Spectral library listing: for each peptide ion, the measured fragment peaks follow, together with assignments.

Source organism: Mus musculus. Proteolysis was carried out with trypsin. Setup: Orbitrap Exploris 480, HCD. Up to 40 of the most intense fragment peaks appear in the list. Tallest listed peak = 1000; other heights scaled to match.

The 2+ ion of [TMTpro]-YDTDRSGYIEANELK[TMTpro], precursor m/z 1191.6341
  mz[451.323]=1000 y1
  mz[2226.133]=777
  mz[2222.121]=745
  mz[230.172]=513
  mz[1504.734]=474 b10
  mz[792.445]=445 y11(2+)
  mz[564.409]=434 y2
  mz[900.482]=404 y13(2+)
  mz[1183.125]=387 p-NH3(2+)
  mz[305.217]=358 cleaved tag
  mz[1818.862]=343 b13
  mz[2221.125]=342
  mz[583.309]=291 b2
  mz[878.534]=258 y5
  mz[2153.096]=257
  mz[2209.121]=246
  mz[1583.885]=237 y11
  mz[1790.862]=219 a13
  mz[1428.768]=215
  mz[1427.764]=211
  mz[807.497]=209 y4
  mz[1949.958]=209
  mz[1903.953]=207 a14
  mz[1932.944]=198 b14 iso1
  mz[799.386]=196 b4
  mz[1799.959]=189 y13
  mz[955.488]=177 b5
  mz[1007.579]=173 y6
  mz[1645.836]=151
  mz[909.932]=151 b13(2+)
  mz[1014.525]=150
  mz[1643.839]=145
  mz[1931.937]=136 b14
  mz[1347.700]=136
  mz[1430.764]=135
  mz[1174.603]=133
  mz[1689.819]=131 b12
  mz[2204.101]=130
  mz[1639.825]=128
  mz[1423.750]=120
Confidence: very strong

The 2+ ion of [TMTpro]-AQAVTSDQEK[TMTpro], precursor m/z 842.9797
  mz[585.376]=1000
  mz[826.448]=206
  mz[799.449]=171
  mz[575.351]=130 b3
  mz[504.315]=111 b2
  mz[376.254]=111 b1
  mz[451.323]=109 y1
  mz[977.531]=107 b7
  mz[1524.812]=107
  mz[674.420]=104 b4
  mz[272.174]=93
  mz[1011.536]=93 y6
  mz[1529.830]=91
  mz[708.426]=88 y3
  mz[230.172]=82
  mz[541.348]=82
  mz[255.147]=79
  mz[1523.816]=68
  mz[825.463]=65
  mz[700.404]=65
  mz[1528.827]=59
  mz[175.120]=55
  mz[305.216]=49 cleaved tag
  mz[910.486]=47 y5
  mz[775.470]=46 b5
  mz[472.291]=44
  mz[743.356]=41
  mz[547.355]=38 a3
  mz[572.309]=36
  mz[734.350]=36
  mz[1522.823]=36
  mz[1309.699]=34 y9
  mz[823.456]=34 y4
  mz[471.261]=34
  mz[782.422]=31
  mz[723.373]=31
  mz[1234.636]=29 b9
  mz[348.259]=29 a1
  mz[646.422]=28 a4
  mz[233.182]=28
Confidence: very strong

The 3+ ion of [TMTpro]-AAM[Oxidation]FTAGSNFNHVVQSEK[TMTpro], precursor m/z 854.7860
  mz[894.526]=1000 y5
  mz[1554.884]=667
  mz[667.398]=606 y3
  mz[795.457]=525 y4
  mz[1553.885]=455
  mz[451.322]=429 y1
  mz[230.171]=322
  mz[993.595]=315 y6
  mz[376.253]=283 b1
  mz[785.880]=264 b12(2+) iso1
  mz[778.441]=235 b5-CH4SO
  mz[753.880]=231
  mz[580.365]=227 y2
  mz[305.215]=223 cleaved tag
  mz[1369.697]=218 b11-CH4SO iso1
  mz[833.786]=201
  mz[1433.694]=199 b11 iso1
  mz[753.379]=196
  mz[594.327]=184 b3
  mz[447.291]=183 b2
  mz[1368.694]=180 b11-CH4SO
  mz[1432.693]=180 b11
  mz[869.503]=180
  mz[739.883]=174
  mz[623.387]=171
  mz[237.136]=159 HV internal
  mz[1173.118]=153
  mz[120.081]=151 imm(F)
  mz[771.884]=146
  mz[785.379]=145 b12(2+)
  mz[1552.884]=143
  mz[842.446]=142 b5
  mz[803.418]=136
  mz[913.482]=130 b6
  mz[660.329]=130
  mz[677.397]=127 b4-CH4SO
  mz[849.484]=126 b6-CH4SO
  mz[1107.580]=119 b9-CH4SO
  mz[1130.652]=117 y7
  mz[348.258]=116 a1
Confidence: very strong